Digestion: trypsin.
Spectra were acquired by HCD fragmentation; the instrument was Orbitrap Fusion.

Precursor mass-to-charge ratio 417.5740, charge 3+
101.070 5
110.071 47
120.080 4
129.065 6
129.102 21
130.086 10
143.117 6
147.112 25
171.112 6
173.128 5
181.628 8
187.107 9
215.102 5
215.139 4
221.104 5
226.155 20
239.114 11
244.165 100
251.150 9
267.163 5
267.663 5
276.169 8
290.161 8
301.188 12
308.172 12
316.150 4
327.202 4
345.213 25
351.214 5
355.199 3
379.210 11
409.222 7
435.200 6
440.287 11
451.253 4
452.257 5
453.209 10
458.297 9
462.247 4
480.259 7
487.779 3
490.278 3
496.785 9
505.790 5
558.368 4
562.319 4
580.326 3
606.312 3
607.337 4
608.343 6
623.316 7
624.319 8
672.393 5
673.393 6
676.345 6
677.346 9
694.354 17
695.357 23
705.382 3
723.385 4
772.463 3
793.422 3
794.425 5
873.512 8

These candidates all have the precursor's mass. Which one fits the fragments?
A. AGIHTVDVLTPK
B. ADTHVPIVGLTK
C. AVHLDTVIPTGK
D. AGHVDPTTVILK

A (AGIHTVDVLTPK).

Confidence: 99%
What each peak is:
y2 244.165
imm. H 110.071
y1 147.112
y3 345.213
y1-H2O 129.102
y2-H2O 226.155
b7 694.354
int. GIH 308.172
b4 379.210
y4-H2O 440.287
int. HT 239.114
y1-NH3 130.086
int. HTVD 453.209
int. VD-CO 187.107
int. IH 251.150
y4 458.297
b6++ 290.161
b5 480.259
int. GIHT 409.222
int. GI 171.112
b7-H2O 676.345
b2 129.065
int. GI-CO 143.117
a4 351.214
int. HT-H2O 221.104
a2 101.070
int. VD 215.102
y6 672.393
int. TVD 316.150
b5-H2O 462.247
y3-H2O 327.202
int. LT 215.139
b8 793.422